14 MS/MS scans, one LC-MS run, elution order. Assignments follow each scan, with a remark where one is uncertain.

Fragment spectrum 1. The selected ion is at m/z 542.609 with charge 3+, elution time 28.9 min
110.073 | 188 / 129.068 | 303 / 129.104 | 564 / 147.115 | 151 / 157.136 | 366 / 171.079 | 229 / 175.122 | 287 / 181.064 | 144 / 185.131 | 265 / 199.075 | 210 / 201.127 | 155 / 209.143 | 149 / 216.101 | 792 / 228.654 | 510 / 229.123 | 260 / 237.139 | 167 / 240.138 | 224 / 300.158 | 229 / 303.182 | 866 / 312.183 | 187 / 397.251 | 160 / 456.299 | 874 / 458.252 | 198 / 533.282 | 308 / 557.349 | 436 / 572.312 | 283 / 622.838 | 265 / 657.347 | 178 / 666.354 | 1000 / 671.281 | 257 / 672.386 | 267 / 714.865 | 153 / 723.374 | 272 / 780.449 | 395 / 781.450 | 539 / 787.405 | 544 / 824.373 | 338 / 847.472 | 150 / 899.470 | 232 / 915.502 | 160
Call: no reliable match

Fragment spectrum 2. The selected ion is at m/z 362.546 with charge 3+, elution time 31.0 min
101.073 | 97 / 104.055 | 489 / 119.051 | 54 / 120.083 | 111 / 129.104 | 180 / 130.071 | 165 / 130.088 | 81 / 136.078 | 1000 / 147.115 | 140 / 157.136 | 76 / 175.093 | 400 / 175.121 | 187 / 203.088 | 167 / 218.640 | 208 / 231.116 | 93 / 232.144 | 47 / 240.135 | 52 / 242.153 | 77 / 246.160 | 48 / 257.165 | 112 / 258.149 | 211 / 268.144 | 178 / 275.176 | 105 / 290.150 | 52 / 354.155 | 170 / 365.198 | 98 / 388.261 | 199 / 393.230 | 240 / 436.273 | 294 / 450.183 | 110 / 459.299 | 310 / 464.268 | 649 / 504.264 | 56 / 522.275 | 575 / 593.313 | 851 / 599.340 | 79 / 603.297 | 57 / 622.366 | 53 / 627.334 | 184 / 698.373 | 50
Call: no reliable match

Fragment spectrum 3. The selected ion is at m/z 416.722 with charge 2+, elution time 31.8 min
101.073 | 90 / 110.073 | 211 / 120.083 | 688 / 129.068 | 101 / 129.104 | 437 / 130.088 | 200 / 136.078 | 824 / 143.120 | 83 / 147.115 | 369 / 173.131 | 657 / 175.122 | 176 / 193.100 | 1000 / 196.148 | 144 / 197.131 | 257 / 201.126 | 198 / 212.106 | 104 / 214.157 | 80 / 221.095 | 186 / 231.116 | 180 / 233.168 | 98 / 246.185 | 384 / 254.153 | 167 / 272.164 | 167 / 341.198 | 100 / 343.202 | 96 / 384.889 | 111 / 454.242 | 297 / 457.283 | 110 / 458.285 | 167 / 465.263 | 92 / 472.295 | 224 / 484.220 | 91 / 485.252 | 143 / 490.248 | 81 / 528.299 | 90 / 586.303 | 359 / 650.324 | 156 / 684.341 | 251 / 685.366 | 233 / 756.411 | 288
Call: not identified

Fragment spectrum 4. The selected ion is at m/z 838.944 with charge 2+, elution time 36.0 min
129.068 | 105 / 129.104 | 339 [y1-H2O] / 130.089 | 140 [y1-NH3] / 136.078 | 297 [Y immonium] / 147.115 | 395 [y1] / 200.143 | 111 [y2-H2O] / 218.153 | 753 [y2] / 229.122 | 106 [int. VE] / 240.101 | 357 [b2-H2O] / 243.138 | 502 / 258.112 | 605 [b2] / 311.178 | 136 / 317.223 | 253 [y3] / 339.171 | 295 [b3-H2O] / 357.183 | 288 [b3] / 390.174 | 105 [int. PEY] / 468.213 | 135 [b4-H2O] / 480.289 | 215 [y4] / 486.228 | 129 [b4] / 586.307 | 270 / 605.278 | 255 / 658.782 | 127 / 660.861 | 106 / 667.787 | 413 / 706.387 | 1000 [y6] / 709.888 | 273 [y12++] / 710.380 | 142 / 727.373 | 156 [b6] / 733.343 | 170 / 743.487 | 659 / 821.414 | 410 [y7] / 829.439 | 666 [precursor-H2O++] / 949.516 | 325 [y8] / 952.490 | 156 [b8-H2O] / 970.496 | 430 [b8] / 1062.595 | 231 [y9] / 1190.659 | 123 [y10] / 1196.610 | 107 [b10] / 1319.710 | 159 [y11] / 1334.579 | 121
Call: EQVEQLKDPEYVAK isolated at M+1
Confidence in the match: very high
Bond coverage: 11 of 13

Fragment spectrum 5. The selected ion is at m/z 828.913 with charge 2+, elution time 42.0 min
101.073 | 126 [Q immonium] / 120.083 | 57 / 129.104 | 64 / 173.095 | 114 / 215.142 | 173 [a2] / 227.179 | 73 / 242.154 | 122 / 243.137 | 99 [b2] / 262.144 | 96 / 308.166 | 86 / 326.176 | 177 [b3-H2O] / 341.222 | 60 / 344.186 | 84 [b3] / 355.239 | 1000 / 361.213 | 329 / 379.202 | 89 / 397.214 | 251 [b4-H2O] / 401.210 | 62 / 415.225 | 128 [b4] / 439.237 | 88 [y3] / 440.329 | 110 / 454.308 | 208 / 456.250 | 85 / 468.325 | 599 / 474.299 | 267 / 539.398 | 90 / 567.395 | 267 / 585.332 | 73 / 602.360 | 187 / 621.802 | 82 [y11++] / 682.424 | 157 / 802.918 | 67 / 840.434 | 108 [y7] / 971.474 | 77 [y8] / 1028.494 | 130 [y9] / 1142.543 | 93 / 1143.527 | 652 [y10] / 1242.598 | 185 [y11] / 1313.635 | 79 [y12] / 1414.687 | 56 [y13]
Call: EITAVN(deam)GMSSQVYTR
Confidence in the match: very high
Bond coverage: 8 of 14

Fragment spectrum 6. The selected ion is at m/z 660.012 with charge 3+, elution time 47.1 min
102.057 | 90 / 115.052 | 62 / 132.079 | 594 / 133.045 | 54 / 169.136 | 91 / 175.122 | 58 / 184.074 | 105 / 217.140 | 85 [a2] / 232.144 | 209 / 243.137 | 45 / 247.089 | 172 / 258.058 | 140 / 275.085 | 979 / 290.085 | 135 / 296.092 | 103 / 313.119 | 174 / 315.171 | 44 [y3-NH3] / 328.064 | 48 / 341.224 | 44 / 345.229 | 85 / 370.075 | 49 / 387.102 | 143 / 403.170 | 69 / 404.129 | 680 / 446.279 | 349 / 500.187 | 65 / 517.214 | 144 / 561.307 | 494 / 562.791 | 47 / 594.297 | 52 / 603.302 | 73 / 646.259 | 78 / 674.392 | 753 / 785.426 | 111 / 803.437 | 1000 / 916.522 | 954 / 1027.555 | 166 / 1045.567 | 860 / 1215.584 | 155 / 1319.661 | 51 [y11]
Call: LMNSLVPHYYEGQLQGK isolated at M+1
Confidence in the match: low

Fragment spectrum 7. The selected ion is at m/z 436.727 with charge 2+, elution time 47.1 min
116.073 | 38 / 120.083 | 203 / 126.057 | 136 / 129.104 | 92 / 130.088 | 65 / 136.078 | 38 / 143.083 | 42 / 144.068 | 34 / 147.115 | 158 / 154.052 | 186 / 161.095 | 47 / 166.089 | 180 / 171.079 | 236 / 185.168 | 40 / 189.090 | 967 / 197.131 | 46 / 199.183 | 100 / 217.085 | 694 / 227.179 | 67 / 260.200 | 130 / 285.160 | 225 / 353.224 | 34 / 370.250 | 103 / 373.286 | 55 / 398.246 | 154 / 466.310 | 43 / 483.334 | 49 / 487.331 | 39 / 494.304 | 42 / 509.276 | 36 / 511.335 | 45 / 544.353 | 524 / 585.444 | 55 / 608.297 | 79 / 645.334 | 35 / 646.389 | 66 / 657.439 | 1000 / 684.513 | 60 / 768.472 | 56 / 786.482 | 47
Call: unknown

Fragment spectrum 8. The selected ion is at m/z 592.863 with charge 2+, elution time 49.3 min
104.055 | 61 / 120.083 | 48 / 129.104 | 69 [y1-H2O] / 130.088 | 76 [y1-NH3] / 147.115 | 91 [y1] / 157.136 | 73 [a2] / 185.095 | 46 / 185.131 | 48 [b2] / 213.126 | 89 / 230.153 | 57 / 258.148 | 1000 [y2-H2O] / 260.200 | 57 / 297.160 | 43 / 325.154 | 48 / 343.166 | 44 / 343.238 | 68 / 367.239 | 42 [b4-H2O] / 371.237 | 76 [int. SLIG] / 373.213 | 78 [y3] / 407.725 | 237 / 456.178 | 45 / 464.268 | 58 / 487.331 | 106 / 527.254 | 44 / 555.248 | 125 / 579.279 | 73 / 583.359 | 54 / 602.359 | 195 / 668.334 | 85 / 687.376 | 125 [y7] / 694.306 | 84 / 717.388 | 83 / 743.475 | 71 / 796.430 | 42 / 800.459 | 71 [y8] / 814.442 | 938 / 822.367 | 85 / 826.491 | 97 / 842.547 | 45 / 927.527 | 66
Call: ALSLIGVSAPEK
Confidence in the match: moderate

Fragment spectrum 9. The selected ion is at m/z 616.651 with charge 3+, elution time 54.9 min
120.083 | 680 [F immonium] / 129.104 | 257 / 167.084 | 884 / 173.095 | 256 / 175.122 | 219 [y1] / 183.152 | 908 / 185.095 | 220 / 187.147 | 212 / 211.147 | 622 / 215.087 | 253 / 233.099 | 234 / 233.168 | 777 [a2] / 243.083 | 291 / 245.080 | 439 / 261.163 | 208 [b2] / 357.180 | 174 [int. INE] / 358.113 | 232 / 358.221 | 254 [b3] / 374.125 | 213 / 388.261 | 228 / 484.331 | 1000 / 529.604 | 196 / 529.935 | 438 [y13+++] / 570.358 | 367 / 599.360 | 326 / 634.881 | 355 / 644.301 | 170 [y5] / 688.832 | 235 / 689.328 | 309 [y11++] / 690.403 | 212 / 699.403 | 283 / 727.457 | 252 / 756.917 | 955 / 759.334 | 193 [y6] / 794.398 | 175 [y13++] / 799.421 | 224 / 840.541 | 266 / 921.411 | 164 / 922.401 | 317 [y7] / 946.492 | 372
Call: LFPIINEVYN(deam)NHSMR
Confidence in the match: high
Bond coverage: 7 of 14

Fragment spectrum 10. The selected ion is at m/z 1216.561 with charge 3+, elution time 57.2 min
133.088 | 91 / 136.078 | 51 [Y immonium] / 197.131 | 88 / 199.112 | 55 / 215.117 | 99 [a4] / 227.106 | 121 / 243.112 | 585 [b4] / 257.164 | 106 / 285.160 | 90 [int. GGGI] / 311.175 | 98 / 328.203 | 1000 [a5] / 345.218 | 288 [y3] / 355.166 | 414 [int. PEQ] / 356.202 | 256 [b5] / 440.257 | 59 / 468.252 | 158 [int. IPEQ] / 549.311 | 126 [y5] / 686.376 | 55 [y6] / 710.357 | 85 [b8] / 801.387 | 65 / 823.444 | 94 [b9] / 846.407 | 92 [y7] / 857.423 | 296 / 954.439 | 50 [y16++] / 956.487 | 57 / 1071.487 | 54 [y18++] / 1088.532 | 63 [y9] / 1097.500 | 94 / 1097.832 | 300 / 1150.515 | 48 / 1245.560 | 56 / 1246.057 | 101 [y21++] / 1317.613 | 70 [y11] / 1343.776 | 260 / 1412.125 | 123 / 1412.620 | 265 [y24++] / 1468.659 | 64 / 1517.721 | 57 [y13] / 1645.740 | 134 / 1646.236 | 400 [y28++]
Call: AGGGIPEQIGFEGYEYATC(cam)Q(deam)SLNDEIC(cam)HGFPTK isolated at M+1
Confidence in the match: moderate
Not ruled out: AGGGIPEQIGFEGYEYATC(cam)QSLNDEIC(cam)HGFPTK isolated at M+2 (very low)

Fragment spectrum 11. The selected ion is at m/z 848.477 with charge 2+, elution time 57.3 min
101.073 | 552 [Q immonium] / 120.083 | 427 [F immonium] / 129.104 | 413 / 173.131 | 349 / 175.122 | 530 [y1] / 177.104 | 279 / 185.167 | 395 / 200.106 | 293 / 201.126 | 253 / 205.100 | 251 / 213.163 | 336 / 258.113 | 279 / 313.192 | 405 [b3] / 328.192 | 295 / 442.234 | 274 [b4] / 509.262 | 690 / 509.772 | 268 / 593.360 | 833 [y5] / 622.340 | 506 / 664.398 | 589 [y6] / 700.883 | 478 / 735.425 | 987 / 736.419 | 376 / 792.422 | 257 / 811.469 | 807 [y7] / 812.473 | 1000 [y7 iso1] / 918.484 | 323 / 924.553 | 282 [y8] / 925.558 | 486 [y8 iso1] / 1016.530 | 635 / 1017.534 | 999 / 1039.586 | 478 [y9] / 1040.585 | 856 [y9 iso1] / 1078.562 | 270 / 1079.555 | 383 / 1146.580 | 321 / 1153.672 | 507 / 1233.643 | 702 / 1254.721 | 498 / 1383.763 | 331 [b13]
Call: IAQETLDIFAPLAHR isolated at M+1
Confidence in the match: very high
Bond coverage: 9 of 14

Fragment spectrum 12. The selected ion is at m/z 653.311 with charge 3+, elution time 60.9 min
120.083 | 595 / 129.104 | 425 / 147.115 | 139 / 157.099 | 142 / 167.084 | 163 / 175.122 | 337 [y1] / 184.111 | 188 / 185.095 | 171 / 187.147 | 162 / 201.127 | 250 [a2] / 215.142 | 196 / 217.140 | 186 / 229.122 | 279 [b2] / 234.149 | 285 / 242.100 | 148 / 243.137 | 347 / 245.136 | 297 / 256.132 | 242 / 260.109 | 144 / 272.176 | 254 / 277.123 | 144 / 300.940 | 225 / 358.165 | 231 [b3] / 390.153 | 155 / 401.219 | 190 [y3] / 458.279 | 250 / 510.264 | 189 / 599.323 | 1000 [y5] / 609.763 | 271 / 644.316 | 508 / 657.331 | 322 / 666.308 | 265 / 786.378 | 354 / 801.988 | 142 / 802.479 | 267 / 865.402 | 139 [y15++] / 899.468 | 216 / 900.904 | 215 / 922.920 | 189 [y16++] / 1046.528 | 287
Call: IDELMAAVDSYIPTPER with a calcium ion in place of two protons (+37.947 Da); the site is not settled
Confidence in the match: low

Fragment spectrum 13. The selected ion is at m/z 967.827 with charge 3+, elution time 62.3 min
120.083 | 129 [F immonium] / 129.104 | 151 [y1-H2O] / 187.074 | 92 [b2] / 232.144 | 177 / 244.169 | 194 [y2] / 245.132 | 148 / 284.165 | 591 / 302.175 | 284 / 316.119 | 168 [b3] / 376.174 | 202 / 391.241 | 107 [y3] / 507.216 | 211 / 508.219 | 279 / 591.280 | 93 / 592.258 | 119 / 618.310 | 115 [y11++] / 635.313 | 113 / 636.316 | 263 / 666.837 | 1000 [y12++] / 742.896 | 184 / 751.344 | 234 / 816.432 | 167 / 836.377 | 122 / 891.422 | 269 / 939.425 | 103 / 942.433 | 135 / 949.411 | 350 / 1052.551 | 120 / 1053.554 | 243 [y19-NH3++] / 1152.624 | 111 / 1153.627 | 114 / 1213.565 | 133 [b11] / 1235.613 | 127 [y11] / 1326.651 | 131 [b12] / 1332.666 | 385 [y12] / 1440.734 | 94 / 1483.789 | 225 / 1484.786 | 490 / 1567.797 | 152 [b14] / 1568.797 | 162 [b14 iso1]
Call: ADELYANHLGELLQPPFAEDVADFPK isolated at M+2
Confidence in the match: high
Bond coverage: 8 of 25

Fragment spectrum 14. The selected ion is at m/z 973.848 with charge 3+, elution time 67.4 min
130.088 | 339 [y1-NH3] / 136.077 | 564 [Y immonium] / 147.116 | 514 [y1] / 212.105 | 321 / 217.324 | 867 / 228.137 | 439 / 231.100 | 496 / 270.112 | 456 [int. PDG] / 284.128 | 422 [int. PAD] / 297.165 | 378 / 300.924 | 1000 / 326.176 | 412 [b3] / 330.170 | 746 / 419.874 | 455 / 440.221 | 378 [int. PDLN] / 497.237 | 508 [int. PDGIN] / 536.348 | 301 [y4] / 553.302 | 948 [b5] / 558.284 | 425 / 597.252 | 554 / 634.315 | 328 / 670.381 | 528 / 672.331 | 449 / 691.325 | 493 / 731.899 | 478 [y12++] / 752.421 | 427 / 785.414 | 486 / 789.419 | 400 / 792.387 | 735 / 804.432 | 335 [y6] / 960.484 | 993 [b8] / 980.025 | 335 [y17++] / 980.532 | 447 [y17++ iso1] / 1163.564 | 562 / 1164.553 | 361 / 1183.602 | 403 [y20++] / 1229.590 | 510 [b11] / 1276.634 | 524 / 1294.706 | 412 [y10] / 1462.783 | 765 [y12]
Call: LPDLNPFYPDGINPADLYVMHLYIK isolated at M+1
Confidence in the match: high
Bond coverage: 9 of 24

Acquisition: The sample: material: bacterial cells; medium: meat simulation medium; time: exponential growth phase. Proteins were digested with trypsin. Tandem mass spectra were obtained on Q Exactive HF-X by means of HCD fragmentation.